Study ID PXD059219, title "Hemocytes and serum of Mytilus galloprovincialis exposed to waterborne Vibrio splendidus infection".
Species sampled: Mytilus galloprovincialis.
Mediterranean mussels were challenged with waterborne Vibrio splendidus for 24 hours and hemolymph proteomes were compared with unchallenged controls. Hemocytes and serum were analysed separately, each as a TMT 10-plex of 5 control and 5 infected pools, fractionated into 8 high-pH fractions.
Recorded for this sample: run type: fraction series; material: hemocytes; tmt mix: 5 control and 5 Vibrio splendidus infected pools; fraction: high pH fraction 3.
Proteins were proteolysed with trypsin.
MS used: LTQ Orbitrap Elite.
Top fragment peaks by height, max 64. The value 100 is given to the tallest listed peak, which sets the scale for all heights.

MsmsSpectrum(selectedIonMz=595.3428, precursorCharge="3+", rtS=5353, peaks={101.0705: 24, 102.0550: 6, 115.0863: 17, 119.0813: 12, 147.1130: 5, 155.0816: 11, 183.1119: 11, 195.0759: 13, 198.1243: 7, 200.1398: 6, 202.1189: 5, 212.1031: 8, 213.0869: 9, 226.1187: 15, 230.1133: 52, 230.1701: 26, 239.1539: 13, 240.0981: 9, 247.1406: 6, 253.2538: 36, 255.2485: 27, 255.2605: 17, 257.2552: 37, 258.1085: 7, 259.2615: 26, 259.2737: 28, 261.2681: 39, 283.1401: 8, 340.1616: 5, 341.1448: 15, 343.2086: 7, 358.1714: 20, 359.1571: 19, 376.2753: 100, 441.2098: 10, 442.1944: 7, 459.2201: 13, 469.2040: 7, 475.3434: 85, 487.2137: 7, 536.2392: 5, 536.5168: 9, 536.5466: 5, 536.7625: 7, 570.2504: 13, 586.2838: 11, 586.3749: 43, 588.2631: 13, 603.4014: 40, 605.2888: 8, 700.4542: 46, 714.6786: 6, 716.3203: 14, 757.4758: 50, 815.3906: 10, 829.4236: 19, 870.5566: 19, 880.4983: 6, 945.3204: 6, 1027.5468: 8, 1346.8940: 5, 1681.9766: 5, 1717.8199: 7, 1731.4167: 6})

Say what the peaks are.
- y1 +K(+229.16), 376.2753
- y2 +V, 475.3434
- y3 +Q, 603.4014
- y4 +P, 700.4542
- y5 +G, 757.4758
- y6 +L, 870.5566
- b2 +TQ, 230.1133
- b3 +Q, 358.1714
- b4 +T, 459.2201
- b5 +E, 588.2631
- b6 +Q, 716.3203
- b7 +V, 815.3906
- b9 +VL, 1027.5468
- y3-NH3, 586.3749
- b2-H2O, 212.1031
- b2-NH3, 213.0869
- b3-H2O, 340.1616
- b3-NH3, 341.1448
- b4-H2O, 441.2098
- b4-NH3, 442.1944
- b5-H2O, 570.2504
- a2, 202.1189
- internal GP, 155.0816
- internal PQ-CO, 198.1243
- internal PQ, 226.1187
- internal EQ-H2O, 240.0981
- internal EQ, 258.1085
- internal GPQ, 283.1401
- internal QTE, 359.1571
- internal QQTE, 487.2137
- immonium Q, 101.0705
- immonium E, 102.0550
- intact tag, 230.1701

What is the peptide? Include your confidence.
1. TQQTEQVVLGPQVK(+229.16) | almost certain, 99%

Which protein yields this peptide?
Small subunit ribosomal protein S14e (MGAL_10B035440, A0A8B6EGQ2), residues 17 to 30.

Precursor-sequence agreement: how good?
Using the theoretical m/z of 595.3420, one obtains an error of +1.3 ppm.

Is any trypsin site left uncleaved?
There are none.